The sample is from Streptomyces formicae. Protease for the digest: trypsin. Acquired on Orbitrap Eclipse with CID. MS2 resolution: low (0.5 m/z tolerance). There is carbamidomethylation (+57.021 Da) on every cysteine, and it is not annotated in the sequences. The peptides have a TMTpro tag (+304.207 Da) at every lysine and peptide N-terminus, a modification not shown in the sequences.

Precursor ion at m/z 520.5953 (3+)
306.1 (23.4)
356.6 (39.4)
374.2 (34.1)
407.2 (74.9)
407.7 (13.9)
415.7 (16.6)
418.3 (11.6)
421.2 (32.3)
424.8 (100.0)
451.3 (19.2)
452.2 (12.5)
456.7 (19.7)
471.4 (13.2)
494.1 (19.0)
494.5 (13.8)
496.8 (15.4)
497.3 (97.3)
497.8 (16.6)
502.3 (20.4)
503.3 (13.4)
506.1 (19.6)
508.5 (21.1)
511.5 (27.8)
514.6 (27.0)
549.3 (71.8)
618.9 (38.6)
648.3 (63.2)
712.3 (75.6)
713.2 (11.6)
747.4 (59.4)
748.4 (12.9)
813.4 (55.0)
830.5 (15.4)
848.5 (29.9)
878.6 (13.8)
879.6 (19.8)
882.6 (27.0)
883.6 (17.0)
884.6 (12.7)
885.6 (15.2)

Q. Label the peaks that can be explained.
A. y2 at 306.1 | y5(2+) at 356.6 | y6(2+) at 407.2 | y3 at 421.2 | b5(2+) at 424.8 | y7(2+) at 456.7 | b6-H2O(2+) at 497.3 | y4 at 549.3 | b8-H2O(2+) at 618.9 | b3 at 648.3 | y5 at 712.3 | y5 iso1 at 713.2 | b4 at 747.4 | b4 iso1 at 748.4 | y6 at 813.4 | b5-H2O at 830.5 | b5 at 848.5

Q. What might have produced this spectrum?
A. {"DLDVTYQDMR": 0.99}

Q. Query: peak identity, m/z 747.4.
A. m/z 747.4 is b4: the first 4 residues (DLDV), charge 1+.

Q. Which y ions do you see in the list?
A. y2, y3, y4, y5, y6 and y7.

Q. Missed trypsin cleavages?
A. No site was missed.